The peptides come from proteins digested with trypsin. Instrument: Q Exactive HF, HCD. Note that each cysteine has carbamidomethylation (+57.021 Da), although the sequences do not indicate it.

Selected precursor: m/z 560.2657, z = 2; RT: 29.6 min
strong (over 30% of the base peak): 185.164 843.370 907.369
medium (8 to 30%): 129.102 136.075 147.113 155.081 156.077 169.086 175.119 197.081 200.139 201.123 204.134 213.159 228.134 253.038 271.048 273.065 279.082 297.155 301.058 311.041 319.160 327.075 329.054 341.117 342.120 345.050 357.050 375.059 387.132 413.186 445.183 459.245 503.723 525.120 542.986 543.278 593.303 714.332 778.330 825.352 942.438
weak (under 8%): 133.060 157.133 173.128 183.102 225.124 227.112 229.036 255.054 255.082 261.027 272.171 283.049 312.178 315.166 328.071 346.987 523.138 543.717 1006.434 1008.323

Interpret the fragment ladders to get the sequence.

Precursor m/z 560.2657, charge 2+, neutral mass 1118.517 Da.

y series | from C-terminus | start H2O + H+ (19.018):
y1 175.119: +156.101 = R
y2 312.178: +137.059 = H
y3 459.245: +147.067 = F
y(n) 778.330: +319.085 = a gap of unknown composition
y(n) 907.369: +129.039 = E
y(n) 1006.434: +99.065 = V
Mass difference, last y ion to MH+: 113.09 = L/I

From these steps alone: LVE{319.085}FHR. Read L as L or I.

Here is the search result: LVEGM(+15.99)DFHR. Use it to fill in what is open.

- GM(+15.99)D: calculated 319.084, observed 319.085
Its calculated mass is 1118.518 Da, and the precursor gives 1118.517.

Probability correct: 0.99
Labelled peaks: y1 at 175.119; a2 at 185.164; b2 at 213.159; y2 at 312.178; y7-H2O++ at 445.183; y3 at 459.245; y8++ at 503.723; y6-CH4SO at 714.332; y6 at 778.330; y7-CH4SO at 843.370; y7 at 907.369; y8-CH4SO at 942.438; y8 at 1006.434